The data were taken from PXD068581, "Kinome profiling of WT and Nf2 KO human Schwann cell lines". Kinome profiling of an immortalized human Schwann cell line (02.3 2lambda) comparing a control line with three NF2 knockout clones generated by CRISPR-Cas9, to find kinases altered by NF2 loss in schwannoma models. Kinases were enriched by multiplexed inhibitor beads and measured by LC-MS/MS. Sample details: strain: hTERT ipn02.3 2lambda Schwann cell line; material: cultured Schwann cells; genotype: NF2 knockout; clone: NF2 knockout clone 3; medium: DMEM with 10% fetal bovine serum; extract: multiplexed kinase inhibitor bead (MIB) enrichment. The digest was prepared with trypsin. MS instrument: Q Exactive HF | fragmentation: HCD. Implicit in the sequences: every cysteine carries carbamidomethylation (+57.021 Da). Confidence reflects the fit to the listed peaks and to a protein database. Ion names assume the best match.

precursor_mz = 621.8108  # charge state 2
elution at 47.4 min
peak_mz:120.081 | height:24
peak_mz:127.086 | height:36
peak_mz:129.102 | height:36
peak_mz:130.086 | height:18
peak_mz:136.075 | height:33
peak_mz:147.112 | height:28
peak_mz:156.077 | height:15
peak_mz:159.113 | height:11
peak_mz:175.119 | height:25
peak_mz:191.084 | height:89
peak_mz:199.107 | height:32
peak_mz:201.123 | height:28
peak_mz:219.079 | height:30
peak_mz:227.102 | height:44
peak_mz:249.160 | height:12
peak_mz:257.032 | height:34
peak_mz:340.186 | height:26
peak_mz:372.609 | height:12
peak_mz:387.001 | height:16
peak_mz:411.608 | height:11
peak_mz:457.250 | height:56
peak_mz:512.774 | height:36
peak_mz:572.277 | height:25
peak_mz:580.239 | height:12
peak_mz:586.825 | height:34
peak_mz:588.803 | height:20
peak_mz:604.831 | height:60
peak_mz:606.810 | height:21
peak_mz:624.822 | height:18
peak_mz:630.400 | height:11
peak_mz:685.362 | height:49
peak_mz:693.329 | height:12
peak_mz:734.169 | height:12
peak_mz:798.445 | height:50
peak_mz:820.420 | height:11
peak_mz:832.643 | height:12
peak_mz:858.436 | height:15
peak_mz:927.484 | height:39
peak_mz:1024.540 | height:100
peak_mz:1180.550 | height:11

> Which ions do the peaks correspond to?
y1 = 175.119; y4 = 457.250; y5 = 572.277; y6 = 685.362; y7 = 798.445; y8 = 927.484; y9 = 1024.540; y9^2+ = 512.774; b2 = 219.079; a2 = 191.084; int(PE-CO) = 199.107; int(PE) = 227.102; int(PEI) = 340.186

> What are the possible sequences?
#1 M[+15.9949]APEIIDQGPR | 99%

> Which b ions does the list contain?
b2.

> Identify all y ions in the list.
y1, y4, y5, y6, y7, y8 and y9.

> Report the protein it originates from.
Mitogen-activated protein kinase kinase kinase 15 (MAP3K15, Q6ZN16), residues 816 to 826; the same sequence is also encoded elsewhere (other genes: 1).